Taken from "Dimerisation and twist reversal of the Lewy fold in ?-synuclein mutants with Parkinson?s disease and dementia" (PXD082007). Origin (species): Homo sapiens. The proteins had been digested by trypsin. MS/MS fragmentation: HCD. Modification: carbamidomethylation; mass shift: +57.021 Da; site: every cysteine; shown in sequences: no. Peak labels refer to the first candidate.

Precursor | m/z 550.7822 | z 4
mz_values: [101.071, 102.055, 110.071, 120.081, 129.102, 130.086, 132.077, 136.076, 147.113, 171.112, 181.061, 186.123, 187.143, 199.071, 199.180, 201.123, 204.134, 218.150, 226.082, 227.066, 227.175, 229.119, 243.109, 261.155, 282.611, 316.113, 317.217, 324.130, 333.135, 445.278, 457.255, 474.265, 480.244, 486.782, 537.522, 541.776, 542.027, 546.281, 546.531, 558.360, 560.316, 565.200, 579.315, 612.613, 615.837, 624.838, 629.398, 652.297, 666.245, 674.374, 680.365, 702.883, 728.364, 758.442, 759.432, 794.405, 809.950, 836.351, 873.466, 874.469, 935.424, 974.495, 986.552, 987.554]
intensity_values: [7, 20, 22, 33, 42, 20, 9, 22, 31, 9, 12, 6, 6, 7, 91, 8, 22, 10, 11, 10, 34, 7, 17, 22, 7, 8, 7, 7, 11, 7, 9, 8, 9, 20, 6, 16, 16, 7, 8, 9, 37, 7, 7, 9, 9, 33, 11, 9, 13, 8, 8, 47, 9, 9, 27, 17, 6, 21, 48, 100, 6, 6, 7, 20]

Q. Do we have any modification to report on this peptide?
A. No modification to report.

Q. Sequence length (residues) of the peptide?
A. The peptide is 21 residues long.

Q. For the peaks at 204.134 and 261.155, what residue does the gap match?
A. Delta = 57.021; match: glycine (G) (residue mass 57.021).

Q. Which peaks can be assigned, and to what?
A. {"147.113": "y1", "204.134": "y2", "261.155": "y3", "474.265": "y5", "486.782": "y10++", "560.316": "y11++", "624.838": "y12++", "674.374": "y13++", "702.883": "y14++", "759.432": "y15++", "809.950": "y16++", "129.102": "y1-H2O", "130.086": "y1-NH3", "186.123": "y2-H2O", "615.837": "y12-H2O++", "226.082": "b2-H2O", "227.066": "b2-NH3", "565.200": "b5-NH3", "282.611": "b5-H2O++", "666.245": "b6-NH3", "333.135": "b6-H2O++", "836.351": "b8-NH3", "935.424": "b9-NH3", "101.071": "a1", "546.281": "p-H2O++++", "546.531": "p-NH3++++", "171.112": "int(IG)", "201.123": "int(VE-CO)", "229.119": "int(VE)", "102.055": "imm. E", "110.071": "imm. H", "120.081": "imm. F"}

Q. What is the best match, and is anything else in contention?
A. QDSNHTIGVEFGSRVVNVGGK (99%)
Likely interfering peptide: LLDEAIQAVK (2+, m/z 550.32): b2 227.175, y3 317.217, y4 445.278, y5 558.360, y6 629.398, y7 758.442, y8 873.466, y9 986.552